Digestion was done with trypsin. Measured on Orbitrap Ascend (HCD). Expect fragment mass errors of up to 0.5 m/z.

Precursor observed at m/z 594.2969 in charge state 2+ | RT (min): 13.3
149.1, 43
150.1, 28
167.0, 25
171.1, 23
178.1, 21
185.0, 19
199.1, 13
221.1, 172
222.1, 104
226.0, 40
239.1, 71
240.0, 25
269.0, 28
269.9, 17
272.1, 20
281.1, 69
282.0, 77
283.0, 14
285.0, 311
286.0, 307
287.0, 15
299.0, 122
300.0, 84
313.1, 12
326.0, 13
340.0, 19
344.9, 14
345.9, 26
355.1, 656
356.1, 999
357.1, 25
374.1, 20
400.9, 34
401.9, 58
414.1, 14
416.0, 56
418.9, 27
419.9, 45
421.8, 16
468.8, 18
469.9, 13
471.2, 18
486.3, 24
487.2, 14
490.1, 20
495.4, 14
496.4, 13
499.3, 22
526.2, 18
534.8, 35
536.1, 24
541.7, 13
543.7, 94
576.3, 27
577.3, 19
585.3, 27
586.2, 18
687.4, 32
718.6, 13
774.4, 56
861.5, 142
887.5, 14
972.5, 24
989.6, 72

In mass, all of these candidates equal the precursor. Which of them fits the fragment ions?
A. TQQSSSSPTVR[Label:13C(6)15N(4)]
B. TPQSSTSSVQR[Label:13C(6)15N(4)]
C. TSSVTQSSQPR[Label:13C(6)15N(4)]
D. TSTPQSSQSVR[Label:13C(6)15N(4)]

Option B, TPQSSTSSVQR[Label:13C(6)15N(4)].

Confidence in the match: 99%
Annotation:
ion	m/z
y4	499.3
y6	687.4
y7	774.4
y8	861.5
y9	989.6
y10^2	543.7
y5-18^2	285.0
y9-17	972.5
a2	171.1
a3	299.0